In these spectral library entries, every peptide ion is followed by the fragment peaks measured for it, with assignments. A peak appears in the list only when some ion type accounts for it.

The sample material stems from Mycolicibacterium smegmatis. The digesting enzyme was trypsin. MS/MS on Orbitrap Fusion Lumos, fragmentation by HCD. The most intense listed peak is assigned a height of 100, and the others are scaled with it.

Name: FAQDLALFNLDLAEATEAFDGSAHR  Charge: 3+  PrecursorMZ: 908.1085
191.117 36 = a2
219.112 36 = b2
229.118 27 = int DL
244.091 29 = int QD
262.117 36 = int FN
300.154 62 = int DLA
343.159 34 = int NLD
347.170 29 = b3
375.202 36 = int LFN
462.194 50 = b4
490.229 31 = int FNLD
527.266 100 = y5
642.291 55 = y6
646.319 41 = b6
789.360 46 = y7
860.397 92 = y8
982.456 67 = y18^2
989.442 54 = y9
1038.999 41 = y19^2
1074.516 32 = y20^2
1090.486 84 = y10
1161.525 83 = y11
1290.566 95 = y12
1361.600 90 = y13
1589.698 26 = y15
Chance of being right: 0.99

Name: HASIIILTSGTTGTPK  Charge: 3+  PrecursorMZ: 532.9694
147.112 18 = y1
209.102 21 = b2
244.164 27 = y2
409.218 19 = b4
522.301 100 = b5
635.385 97 = b6
661.347 39 = y7
730.369 21 = y8-18
748.379 49 = y8
748.462 24 = b7
849.427 65 = y9
849.516 16 = b8
Chance of being right: 0.99

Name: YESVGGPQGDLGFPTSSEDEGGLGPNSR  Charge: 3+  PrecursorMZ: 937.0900
171.112 11 = int LG
175.118 4 = y1
181.096 7 = int PT-18
199.107 11 = int PT
262.150 8 = y2
265.118 7 = a2
283.140 12 = int GPQ
293.112 13 = b2
362.133 12 = b3-18
380.144 8 = b3
398.167 12 = int PQGD
456.217 5 = y4-17
461.202 7 = b4-18
473.245 33 = y4
511.252 4 = int PQGDL
512.253 5 = y5-18
530.266 100 = y5
617.238 11 = int PTSSED
643.350 21 = y6
700.371 25 = y7
742.830 11 = y15-18^2
751.837 57 = y15^2
757.392 60 = y8
825.371 6 = y16^2
825.872 8 = y16^2 isotope
886.434 28 = y9
984.437 5 = y10-17
990.410 11 = b10
1001.461 39 = y10
1103.491 8 = b11
1130.500 21 = y11
1142.513 8 = b12-18
1160.518 7 = b12
1217.535 15 = y12
1286.560 7 = y13-18
1289.569 8 = b13-18
1304.563 24 = y13
1307.582 15 = b13
1405.618 10 = y14
1484.657 11 = y15-18
1502.664 25 = y15
Chance of being right: 0.99

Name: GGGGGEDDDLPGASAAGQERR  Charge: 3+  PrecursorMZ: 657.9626
166.113 3 = y2^2
172.070 7 = b3
175.118 4 = y1
187.070 6 = int GE
201.097 5 = a4
229.092 10 = b4
244.091 3 = int GGE
286.113 6 = b5
331.218 5 = y2
346.086 3 = int DDD
397.145 8 = b6-18
541.769 6 = y11-17^2
550.281 100 = y11^2
606.823 55 = y12^2
664.337 45 = y13^2
721.851 36 = y14^2
779.363 91 = y15^2
843.885 21 = y16^2
872.395 25 = y17^2
872.896 32 = y17^2 isotope
900.905 13 = y18^2
929.412 8 = y19^2
1099.552 5 = y11
Chance of being right: 0.99